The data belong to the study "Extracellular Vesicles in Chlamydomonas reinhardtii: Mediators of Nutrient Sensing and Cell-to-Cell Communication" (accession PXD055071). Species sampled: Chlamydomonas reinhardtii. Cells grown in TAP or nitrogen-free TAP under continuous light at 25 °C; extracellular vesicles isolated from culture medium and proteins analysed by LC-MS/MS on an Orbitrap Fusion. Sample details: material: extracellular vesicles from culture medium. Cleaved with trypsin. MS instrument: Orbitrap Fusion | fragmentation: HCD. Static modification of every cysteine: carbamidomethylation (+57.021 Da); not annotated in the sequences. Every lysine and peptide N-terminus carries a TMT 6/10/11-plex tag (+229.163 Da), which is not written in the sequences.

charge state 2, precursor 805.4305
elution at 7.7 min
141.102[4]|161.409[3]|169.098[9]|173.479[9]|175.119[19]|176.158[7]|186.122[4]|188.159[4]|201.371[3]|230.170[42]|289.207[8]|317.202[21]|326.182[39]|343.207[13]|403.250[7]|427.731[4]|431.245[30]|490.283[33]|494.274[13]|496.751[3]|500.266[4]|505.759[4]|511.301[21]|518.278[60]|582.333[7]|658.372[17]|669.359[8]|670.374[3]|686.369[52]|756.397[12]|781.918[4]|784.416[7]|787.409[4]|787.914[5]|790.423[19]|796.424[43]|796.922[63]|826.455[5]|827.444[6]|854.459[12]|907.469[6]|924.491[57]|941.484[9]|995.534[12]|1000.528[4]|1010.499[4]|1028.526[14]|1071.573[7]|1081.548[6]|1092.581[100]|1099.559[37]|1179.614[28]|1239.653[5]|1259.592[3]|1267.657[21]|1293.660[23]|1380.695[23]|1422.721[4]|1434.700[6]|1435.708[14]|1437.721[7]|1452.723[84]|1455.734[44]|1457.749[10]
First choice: SNSPAPASSAPAPAR [almost certain]
Modified residues: only the fixed ones
Calculated monoisotopic mass: 1608.8423 Da
Backbone bonds with an ion: 12 of 14
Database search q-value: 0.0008
From protein: Uncharacterized protein (CHLRE_10g436550v5, A0A2K3DA85)
Organism: Chlamydomonas reinhardtii
Precursor neutral mass: 1608.846 Da
Marked peaks:
141.102	int(PA-CO)
169.098	int(PA)
175.119	y1
230.170	cleaved tag
289.207	a1
317.202	b1
326.182	y3-NH3
343.207	y3
403.250	a2
431.245	b2
490.283	a3
494.274	y5-NH3
500.266	b3-H2O
511.301	y5
518.278	b3
582.333	y6
658.372	a5
669.359	y7
686.369	b5
756.397	y8
796.424	prec-H2O(2+)
796.922	prec-NH3(2+)
827.444	y9
854.459	b7
907.469	y10-NH3
924.491	y10
941.484	b8
995.534	y11
1000.528	a9
1010.499	b9-H2O
1028.526	b9
1081.548	b10-H2O
1092.581	y12
1099.559	b10
1179.614	y13
1239.653	a12
1267.657	b12
1293.660	y14